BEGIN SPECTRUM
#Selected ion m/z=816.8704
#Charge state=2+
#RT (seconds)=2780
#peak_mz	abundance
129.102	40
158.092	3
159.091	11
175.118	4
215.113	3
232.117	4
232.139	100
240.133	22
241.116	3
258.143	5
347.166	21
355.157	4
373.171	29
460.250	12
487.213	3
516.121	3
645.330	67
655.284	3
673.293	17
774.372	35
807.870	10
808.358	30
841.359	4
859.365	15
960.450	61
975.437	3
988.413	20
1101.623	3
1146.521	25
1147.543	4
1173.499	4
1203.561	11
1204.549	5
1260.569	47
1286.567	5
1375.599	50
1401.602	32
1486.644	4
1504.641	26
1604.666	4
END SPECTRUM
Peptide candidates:
- KEDGGWWEGQIN[Deamidated]GR, confident
Mods: deamidation on N12
Cleavages seen: 12 of 13
Species: Homo sapiens
Measured neutral mass: 1631.726 Da
Identified fragments: y1-NH3 at 158.09, immonium W at 159.09, y1 at 175.12, y2-NH3 at 215.11, y2 at 232.14, b2-H2O at 240.13, b2-NH3 at 241.12, b2 at 258.14, y3 at 347.17, b3-H2O at 355.16, b3 at 373.17, y4 at 460.25, b5 at 487.21, y6 at 645.33, b6-H2O at 655.28, b6 at 673.29, y7 at 774.37, precursor-H2O++ at 807.87, precursor-NH3++ at 808.36, b7-H2O at 841.36, b7 at 859.37, y8 at 960.45, b8 at 988.41, y9 at 1146.52, b10 at 1173.50, y10 at 1203.56, y11 at 1260.57, b11 at 1286.57, y12 at 1375.60, b12 at 1401.60, y13 at 1504.64

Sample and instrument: Species of origin: Homo sapiens. enzyme=trypsin. Precursors were fragmented using HCD.